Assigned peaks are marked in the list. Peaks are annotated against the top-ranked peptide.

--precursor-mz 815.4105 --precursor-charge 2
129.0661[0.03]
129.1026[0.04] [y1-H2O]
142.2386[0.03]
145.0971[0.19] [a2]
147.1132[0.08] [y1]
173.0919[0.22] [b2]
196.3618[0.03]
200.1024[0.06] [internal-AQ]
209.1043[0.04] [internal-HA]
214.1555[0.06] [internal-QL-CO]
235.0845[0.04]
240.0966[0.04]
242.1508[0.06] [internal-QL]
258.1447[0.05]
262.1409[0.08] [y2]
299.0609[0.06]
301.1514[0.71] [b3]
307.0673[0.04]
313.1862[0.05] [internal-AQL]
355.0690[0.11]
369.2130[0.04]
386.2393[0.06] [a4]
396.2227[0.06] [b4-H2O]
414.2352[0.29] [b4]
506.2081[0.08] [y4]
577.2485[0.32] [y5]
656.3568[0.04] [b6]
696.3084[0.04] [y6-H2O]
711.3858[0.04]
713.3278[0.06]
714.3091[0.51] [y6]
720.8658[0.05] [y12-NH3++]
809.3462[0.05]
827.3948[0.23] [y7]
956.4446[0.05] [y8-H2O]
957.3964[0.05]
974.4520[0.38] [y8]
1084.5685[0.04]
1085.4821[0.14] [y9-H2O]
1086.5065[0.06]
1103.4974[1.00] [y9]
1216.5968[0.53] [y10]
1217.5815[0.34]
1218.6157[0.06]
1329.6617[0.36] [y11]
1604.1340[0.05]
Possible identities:
1. TAQLIEFLHADEDK	99%
Chemical formula: C72H112N18O25; Monoisotopic mass: 1628.8046 Da; Precursor mass error: +1.1 ppm; Bond coverage: 11 of 13; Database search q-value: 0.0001; Protein match: tRNA (cytosine(34)-C(5))-methyltransferase (LOC113494141, A0A7E5VIP3); Organism: Trichoplusia ni; Observed mass: 1628.806 Da; Order not shown by the fragments: T1-A2, D11-E12

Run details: Species listed for the study: Spodoptera frugiperda and Trichoplusia ni. Sample details: strain: High Five; material: cells; extract: tryptic peptides, high pH reversed-phase prefractionated; method: MaxQuant Andromeda peak list, HCD FTMS. The protein sample was treated with trypsin for digestion. Peaks come from MaxQuant's processed lists, in which most multiply charged fragments are given as 1+.